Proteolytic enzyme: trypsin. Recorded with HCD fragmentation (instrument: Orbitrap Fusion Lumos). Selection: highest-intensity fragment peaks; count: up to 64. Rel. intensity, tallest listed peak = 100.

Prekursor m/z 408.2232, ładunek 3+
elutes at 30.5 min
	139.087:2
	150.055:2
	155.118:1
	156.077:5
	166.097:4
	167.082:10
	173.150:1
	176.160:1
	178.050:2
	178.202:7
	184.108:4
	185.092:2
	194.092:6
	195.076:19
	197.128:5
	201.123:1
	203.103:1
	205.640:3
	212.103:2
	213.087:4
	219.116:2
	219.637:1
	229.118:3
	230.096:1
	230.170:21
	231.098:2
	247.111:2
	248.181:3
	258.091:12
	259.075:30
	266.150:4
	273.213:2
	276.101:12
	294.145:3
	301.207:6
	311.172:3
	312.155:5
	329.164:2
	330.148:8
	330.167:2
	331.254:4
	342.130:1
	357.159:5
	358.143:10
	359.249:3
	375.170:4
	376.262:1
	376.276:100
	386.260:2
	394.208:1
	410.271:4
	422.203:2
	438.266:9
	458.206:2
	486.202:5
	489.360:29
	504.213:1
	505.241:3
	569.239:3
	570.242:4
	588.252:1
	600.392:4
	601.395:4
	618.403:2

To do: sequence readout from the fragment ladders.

Precursor neutral mass is 1221.648 Da (m/z 408.2232, charge state 3+).

We read the y series from the C-terminus, starting from water plus a proton (19.018):
y1 376.276: +357.258 = K(+229.16)
y2 489.360: +113.084 = L/I
y3 618.403: +129.043 = E
From: last y ion; to: whole peptide (MH+); difference: 604.25 = a gap, left open

b series, reading in from the N-terminus, initial value a proton (1.007):
b2 276.101: +275.094 = possibly M(+15.99) + Q
b3 375.170: +99.069 = V
b4 504.213: +129.043 = E

Between the cleavages of b 504.213 and y 618.403, by the precursor mass: 101.05 = T

Sequence with mass gaps: (275.094 Da)VETELK(tmt). Each L may be isoleucine.

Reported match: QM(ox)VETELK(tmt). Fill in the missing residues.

275.094 Da is QM(ox), whose residues add up to 275.094.
The peptide's calculated mass is 1221.648 Da.

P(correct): 0.99
Peak identities:
201.12 → VE-CO internal
203.10 → ET-CO internal
212.10 → b2-CH4SO
213.09 → ET-H2O internal
219.12 → M(ox)V-CO internal
229.12 → VE internal
230.17 → intact tag
231.10 → ET internal
247.11 → M(ox)V internal
258.09 → b2-H2O
259.08 → b2-NH3
276.10 → b2
311.17 → b3-CH4SO
312.16 → VET-H2O internal
330.17 → VET internal
357.16 → b3-H2O
358.14 → b3-NH3
359.25 → y1-NH3
375.17 → b3
376.28 → y1
486.20 → b4-H2O
489.36 → y2
504.21 → b4
600.39 → y3-H2O
618.40 → y3